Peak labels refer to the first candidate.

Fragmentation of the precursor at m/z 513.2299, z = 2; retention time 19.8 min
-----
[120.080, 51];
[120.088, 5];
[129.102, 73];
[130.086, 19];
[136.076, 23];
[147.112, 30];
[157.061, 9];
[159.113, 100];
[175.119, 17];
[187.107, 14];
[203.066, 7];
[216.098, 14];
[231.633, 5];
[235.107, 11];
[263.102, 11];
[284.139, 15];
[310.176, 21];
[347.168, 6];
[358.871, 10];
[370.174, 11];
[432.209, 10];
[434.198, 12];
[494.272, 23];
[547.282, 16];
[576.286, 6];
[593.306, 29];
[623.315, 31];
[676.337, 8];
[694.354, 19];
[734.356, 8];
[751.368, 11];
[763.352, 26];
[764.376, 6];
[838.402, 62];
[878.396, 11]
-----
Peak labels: 175.119 y1; 347.168 y3; 434.198 y4; 547.282 y5; 763.352 y7; 263.102 b2; 235.107 a2; 120.080 F immonium
Assignment: FDSELSGDR
Estimated confidence: 99%
Calculated monoisotopic mass: 1024.4462 Da
Precursor mass error: -0.9 ppm
Intensity explained: 21%
Neutral mass: 1024.445 Da
Probably co-isolated: SVSQEFATR (2+, m/z 512.76): 187.107 b2; 494.272 y4; 623.315 y5; 751.368 y6; 838.402 y7

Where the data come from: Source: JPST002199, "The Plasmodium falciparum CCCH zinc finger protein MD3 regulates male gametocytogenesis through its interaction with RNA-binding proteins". Conditions of this sample: organism: Plasmodium falciparum. Digestion enzyme: trypsin. MS2 fragmentation method: HCD.